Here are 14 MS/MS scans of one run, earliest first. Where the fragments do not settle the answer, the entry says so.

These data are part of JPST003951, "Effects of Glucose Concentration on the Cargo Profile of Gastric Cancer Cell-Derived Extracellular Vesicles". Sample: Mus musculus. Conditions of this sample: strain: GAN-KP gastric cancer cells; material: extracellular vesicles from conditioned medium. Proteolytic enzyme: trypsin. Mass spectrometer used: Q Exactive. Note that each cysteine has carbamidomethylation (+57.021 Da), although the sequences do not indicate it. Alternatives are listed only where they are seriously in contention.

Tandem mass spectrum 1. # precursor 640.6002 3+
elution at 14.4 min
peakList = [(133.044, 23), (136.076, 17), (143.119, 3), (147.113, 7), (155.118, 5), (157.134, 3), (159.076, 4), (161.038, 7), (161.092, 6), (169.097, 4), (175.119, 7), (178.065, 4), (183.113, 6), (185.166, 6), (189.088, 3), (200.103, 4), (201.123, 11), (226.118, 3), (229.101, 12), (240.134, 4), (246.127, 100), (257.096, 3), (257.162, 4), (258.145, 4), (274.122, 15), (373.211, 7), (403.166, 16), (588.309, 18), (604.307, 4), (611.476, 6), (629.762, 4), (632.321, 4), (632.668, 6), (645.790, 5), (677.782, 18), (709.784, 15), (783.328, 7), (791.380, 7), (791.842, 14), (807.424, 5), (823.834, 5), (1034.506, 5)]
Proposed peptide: CIEVCCGSVM(ox)EM(ox)REK
Confidence in the match: 90%
Alternative assignments: -
Modifications: oxidation on M10 and oxidation on M12
Explained intensity: 54%
Bonds covered: 5 of 14
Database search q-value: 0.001
Fragment annotation:
a1	133.044
y1	147.113
a2	246.127
y2-18	258.145
b2	274.122
b3	403.166
y10^2	629.762
y11-64^2	677.782
y11^2	709.784
y13-64^2	791.842
y13^2	823.834

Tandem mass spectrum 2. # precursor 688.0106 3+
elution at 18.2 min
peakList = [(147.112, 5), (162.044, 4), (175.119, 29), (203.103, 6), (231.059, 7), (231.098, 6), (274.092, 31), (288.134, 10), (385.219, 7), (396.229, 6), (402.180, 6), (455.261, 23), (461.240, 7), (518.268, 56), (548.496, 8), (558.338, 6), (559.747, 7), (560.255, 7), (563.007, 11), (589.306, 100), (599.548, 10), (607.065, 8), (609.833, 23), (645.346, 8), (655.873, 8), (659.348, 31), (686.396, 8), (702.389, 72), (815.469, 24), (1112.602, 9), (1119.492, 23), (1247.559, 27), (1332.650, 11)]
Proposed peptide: SRTSVQTEDDQLIAGQSAR
Confidence in the match: 90%
Alternative assignments: -
Modifications: none
Explained intensity: 63%
Bonds covered: 7 of 18
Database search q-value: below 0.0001
Fragment annotation:
y1	175.119
int(TE-28)	203.103
int(TE)	231.098
y5	518.268
b10^2	560.255
y6	589.306
b6	659.348
y7	702.389
y8	815.469
b10	1119.492
b11	1247.559

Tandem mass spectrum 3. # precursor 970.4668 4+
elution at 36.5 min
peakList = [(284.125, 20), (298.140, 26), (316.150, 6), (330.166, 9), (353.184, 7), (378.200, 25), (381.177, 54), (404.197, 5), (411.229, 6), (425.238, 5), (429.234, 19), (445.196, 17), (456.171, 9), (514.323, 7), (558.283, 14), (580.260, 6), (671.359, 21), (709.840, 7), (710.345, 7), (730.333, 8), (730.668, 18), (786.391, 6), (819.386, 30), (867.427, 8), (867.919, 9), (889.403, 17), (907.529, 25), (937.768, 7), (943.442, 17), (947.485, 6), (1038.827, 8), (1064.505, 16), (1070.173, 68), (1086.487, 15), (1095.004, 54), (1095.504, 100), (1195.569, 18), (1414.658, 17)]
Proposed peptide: LLDSLEPPGEPGPSTSIPENDTVDGREEKPAASDSSGK
Confidence in the match: 90%
Alternative assignments: -
Modifications: none
Explained intensity: 80%
Bonds covered: 10 of 37
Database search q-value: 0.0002
Fragment annotation:
int(PGE)	284.125
int(LDS-18)	298.140
int(LDS)	316.150
int(SLE)	330.166
y4	378.200
int(EPPG)	381.177
b4-18	411.229
b4	429.234
int(DSLE)	445.196
int(PEND)	456.171
y6	580.260
b6	671.359
y14^2	709.840
y14^2 13C	710.345
y21^3	730.333
y21^3 13C	730.668
y9	819.386
y17^2	867.427
y28^3	943.442
y10	947.485
y32^3	1070.173
y21-17^2	1086.487
y21^2	1095.004
y21^2 13C	1095.504
y28^2	1414.658

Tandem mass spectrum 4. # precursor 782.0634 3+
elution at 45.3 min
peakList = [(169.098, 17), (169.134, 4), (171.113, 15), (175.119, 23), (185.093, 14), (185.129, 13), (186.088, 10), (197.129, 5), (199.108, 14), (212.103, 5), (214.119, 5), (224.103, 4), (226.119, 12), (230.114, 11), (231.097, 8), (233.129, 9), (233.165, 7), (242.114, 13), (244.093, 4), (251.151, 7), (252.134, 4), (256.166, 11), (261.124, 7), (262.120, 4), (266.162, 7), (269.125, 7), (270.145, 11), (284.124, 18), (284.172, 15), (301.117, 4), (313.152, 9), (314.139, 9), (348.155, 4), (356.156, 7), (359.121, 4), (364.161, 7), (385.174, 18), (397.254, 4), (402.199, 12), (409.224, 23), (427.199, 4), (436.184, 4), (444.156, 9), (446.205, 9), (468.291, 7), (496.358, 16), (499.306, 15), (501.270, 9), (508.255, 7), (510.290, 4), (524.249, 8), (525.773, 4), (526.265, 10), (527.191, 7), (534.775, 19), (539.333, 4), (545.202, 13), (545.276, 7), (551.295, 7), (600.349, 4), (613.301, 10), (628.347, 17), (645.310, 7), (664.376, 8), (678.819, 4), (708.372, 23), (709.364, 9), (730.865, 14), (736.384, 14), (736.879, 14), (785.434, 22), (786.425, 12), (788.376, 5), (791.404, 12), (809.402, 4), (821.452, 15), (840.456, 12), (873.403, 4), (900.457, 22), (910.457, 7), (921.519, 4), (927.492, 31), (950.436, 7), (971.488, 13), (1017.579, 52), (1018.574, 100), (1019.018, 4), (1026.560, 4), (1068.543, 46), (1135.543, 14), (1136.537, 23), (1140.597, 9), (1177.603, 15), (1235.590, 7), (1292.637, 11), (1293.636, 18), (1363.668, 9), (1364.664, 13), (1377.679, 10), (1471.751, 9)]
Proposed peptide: GGPGSAVSPYPSFNVSSDVAALHK
Confidence in the match: 99%
Alternative assignments: -
Modifications: none
Explained intensity: 17%
Bonds covered: 15 of 23
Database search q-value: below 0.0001
Fragment annotation:
b3	212.103
y2-18	266.162
b4	269.125
y2	284.172
b5	356.156
y3	397.254
b6	427.199
y4	468.291
b7-18	508.255
b7	526.265
y5	539.333
b8	613.301
y14^2	736.384
y15-17^2	809.402
y8	840.456
b10	873.403
y9-17	910.457
y9	927.492
y10	1026.560
y23-17^2	1135.543
y11	1140.597
y14	1471.751

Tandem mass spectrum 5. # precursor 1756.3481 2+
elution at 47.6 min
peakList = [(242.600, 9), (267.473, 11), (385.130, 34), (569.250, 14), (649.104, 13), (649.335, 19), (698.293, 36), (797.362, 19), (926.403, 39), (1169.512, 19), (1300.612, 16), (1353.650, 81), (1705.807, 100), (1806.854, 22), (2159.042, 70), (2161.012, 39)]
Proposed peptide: SHCIAEVEKDAIPENLPPLTADFAEDKDVCK
Confidence in the match: 90%
Alternative assignments: -
Modifications: only the fixed ones
Explained intensity: 84%
Bonds covered: 9 of 30
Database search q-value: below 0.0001
Fragment annotation:
b3	385.130
b5	569.250
y5	649.335
b6	698.293
b7	797.362
b8	926.403
b10	1169.512
b12	1353.650
y15	1705.807
b16	1806.854
y19	2159.042

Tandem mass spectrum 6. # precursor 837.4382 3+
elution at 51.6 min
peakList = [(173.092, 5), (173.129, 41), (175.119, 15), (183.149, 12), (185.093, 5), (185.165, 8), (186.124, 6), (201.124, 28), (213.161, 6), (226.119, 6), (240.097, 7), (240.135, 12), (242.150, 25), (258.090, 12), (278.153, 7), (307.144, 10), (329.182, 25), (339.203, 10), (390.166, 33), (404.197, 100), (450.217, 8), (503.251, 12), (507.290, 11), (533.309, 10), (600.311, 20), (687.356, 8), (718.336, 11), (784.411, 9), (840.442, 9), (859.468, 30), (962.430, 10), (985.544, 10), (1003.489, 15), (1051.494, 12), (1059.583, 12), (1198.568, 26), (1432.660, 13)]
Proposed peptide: SIQPYEIPLAGPAAVTSQSPVPCK
Confidence in the match: 90%
Alternative assignments: -
Modifications: only the fixed ones
Explained intensity: 62%
Bonds covered: 8 of 23
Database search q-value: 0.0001
Fragment annotation:
a2	173.129
int(SP)	185.093
b2	201.124
int(QP)	226.119
int(PAA)	240.135
int(IQ)	242.150
int(PC)	258.090
y2	307.144
b3	329.182
int(IQP)	339.203
int(PYE)	390.166
y3	404.197
int(PYEI)	503.251
int(PLAGPA)	507.290
y6	687.356
b6	718.336
y17^2	840.442
y9	1003.489

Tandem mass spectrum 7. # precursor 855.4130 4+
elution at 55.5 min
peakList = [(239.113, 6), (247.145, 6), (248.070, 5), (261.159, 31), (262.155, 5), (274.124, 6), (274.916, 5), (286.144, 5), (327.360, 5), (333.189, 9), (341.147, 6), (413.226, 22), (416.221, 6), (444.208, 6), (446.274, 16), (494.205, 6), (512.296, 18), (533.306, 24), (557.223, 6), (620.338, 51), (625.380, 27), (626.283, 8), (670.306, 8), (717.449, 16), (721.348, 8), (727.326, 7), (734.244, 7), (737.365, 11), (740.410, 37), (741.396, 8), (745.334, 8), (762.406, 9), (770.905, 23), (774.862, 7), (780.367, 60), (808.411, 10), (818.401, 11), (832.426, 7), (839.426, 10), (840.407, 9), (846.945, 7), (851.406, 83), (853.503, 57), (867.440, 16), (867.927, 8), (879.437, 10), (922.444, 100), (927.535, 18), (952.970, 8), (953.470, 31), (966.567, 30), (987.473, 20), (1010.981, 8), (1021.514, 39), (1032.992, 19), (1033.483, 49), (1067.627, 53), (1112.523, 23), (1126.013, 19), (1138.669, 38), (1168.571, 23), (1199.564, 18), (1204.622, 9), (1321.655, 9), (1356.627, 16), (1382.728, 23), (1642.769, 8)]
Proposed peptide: LFVDGISSHDLHQGQVGNCWFVAACSSLASR
Confidence in the match: 99%
Alternative assignments: -
Modifications: only the fixed ones
Explained intensity: 42%
Bonds covered: 15 of 30
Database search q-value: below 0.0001
Fragment annotation:
int(FV)	247.145
int(CS)	248.070
b2	261.159
y2	262.155
y3	333.189
y4	446.274
y5	533.306
y6	620.338
y7	780.367
y8	851.406
b16^2	867.440
y9	922.444
b18^2	952.970
y10	1021.514
b19^2	1032.992
b20^2	1126.013
y11	1168.571
b21^2	1199.564
b12	1321.655

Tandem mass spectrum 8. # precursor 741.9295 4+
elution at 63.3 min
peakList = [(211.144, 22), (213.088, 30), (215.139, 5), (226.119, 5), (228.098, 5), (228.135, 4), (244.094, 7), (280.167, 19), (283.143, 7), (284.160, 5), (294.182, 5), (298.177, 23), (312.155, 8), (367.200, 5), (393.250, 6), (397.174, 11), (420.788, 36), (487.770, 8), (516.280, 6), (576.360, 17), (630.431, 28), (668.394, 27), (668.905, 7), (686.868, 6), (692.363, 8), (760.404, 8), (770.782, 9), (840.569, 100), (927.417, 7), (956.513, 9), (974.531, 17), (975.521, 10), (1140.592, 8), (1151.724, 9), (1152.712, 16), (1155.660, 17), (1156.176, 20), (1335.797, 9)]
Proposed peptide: ASSPISLPPVTHLDLTPSPDVPLTILKR
Confidence in the match: 60%
Alternative assignments: -
Fragment annotation:
int(PI)	211.144
int(PD)	213.088
int(LT)	215.139
b3-18	228.098
int(SPI-18)	280.167
int(PPV)	294.182
int(SPI)	298.177
int(PDV)	312.155
int(PSPD)	397.174
y7^2	420.788
y10^2	576.360
y5	630.431
y12^2	668.394
y7	840.569
y10	1151.724
y12	1335.797

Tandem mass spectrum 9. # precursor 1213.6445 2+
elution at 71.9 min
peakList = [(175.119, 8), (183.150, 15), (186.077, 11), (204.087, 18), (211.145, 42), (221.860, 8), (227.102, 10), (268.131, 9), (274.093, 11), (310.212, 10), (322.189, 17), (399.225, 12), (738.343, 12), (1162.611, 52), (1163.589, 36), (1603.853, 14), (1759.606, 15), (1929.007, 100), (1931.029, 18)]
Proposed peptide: STPLVPEVAQEIPLTLSVDDFR
Confidence in the match: 90%
Alternative assignments: -
Modifications: none
Explained intensity: 72%
Bonds covered: 7 of 21
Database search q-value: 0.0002
Fragment annotation:
y1	175.119
int(PL-28)	183.150
int(PL)	211.145
int(PE)	227.102
b3-18	268.131
int(PLV)	310.212
y2	322.189
b4	399.225
y6	738.343
y10	1162.611
y14	1603.853
y17	1929.007

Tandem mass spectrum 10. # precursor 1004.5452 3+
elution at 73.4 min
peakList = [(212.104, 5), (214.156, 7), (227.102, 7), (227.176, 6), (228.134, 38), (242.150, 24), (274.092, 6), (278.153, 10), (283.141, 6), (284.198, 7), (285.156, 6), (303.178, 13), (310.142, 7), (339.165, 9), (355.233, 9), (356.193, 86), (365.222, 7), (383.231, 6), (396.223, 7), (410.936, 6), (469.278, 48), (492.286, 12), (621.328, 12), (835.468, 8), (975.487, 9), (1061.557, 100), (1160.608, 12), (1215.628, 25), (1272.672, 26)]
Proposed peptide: NLQLLGATAIEDKLQDQVPETIETLMK
Confidence in the match: 90%
Alternative assignments: -
Modifications: none
Explained intensity: 77%
Bonds covered: 9 of 26
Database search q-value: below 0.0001
Fragment annotation:
int(LQ-28)	214.156
int(PE)	227.102
int(LL)	227.176
b2	228.134
int(LQ)	242.150
y2	278.153
int(LLG)	284.198
b3-17	339.165
int(LQL)	355.233
b3	356.193
b4	469.278
y4	492.286
y5	621.328
y7	835.468
y9	1061.557
y22^2	1215.628

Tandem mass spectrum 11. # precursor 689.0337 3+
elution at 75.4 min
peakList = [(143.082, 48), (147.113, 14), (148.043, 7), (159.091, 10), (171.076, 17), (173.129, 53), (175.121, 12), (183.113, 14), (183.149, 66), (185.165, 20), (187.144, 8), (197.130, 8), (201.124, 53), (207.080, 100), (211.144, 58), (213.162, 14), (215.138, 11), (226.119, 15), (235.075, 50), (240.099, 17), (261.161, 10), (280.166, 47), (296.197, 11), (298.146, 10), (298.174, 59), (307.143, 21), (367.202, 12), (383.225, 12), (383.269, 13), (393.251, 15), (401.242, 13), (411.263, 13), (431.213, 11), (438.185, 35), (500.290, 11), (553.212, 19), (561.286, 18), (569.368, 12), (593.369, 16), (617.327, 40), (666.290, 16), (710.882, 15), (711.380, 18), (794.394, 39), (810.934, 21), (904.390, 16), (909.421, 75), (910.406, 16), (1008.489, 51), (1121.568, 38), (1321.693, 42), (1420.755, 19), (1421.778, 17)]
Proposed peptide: M(ox)SPLSIVTVLVDKIDMCK
Confidence in the match: 99%
Alternative assignments: -
Modifications: oxidation on M1
Explained intensity: 74%
Bonds covered: 13 of 17
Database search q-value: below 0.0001
Fragment annotation:
y1	147.113
b2-64	171.076
int(LS-28)	173.129
int(LS-18)	183.113
int(PL-28)	183.149
int(IV-28)	185.165
int(LS)	201.124
a2	207.080
int(PL)	211.144
int(IV)	213.162
b2	235.075
int(SPL-18)	280.166
int(SPL)	298.174
y2	307.143
int(SIVT)	401.242
int(PLSI)	411.263
y3	438.185
y4	553.212
y9^2	561.286
y5	666.290
y12^2	710.882
y12^2 13C	711.380
y6	794.394
y14^2	810.934
y7	909.421
y8	1008.489
y9	1121.568
y11	1321.693
y12	1420.755

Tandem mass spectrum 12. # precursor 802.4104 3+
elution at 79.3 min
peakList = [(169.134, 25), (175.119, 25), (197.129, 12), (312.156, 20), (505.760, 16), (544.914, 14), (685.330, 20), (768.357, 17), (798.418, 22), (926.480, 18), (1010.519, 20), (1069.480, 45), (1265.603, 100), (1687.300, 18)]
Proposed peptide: AIHTFDLQTLPVDFVECLMR
Confidence in the match: 90%
Alternative assignments: -
Modifications: only the fixed ones
Explained intensity: 77%
Bonds covered: 6 of 19
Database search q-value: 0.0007
Fragment annotation:
int(PV-28)	169.134
y1	175.119
int(PV)	197.129
int(PVD)	312.156
b6	685.330
b7	798.418
b8	926.480
y8	1069.480
y10	1265.603

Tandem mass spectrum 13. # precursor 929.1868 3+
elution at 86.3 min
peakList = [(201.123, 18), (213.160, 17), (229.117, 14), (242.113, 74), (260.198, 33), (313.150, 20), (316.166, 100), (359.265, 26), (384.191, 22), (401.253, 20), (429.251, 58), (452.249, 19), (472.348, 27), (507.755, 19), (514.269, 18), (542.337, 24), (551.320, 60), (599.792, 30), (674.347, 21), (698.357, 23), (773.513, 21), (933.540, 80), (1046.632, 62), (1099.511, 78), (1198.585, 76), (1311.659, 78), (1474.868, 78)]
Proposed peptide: PSPGLVM(ox)ESGQVLPAFLLCSTLLVIK
Confidence in the match: 90%
Alternative assignments: -
Modifications: oxidation on M7
Explained intensity: 85%
Bonds covered: 12 of 25
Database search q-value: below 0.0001
Fragment annotation:
int(LV)	213.160
int(SPG)	242.113
y2	260.198
int(PAF)	316.166
y3	359.265
int(LPAF)	429.251
b5	452.249
y4	472.348
int(PGLVM(ox))	514.269
int(PAFLL)	542.337
b6	551.320
b7	698.357
y7	773.513
y8	933.540
y9	1046.632
b11	1099.511
b12	1198.585
b13	1311.659
y13	1474.868

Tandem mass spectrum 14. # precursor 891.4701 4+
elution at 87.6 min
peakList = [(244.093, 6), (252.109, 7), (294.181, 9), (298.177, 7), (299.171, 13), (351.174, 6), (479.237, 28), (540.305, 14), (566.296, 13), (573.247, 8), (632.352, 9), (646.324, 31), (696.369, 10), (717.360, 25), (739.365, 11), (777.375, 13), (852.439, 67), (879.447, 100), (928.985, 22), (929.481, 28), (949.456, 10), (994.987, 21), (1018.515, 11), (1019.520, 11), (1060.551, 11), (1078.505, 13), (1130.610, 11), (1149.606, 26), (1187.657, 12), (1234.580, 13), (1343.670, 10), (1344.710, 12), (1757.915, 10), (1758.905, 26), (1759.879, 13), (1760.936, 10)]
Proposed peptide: NHVQPYIPSILEALMVPTSQGFTEVRDVFFK
Confidence in the match: 90%
Alternative assignments: -
Modifications: none
Explained intensity: 57%
Bonds covered: 10 of 30
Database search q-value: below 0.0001
Fragment annotation:
b2	252.109
y2	294.181
int(IPS)	298.177
b3	351.174
b4	479.237
int(PSILE)	540.305
b10-18^2	566.296
b12^2	696.369
b7	852.439
y15^2	879.447
y16^2	928.985
y16^2 13C	929.481
b9-18	1018.515
b9-18 13C	1019.520
b10	1149.606
y11	1344.710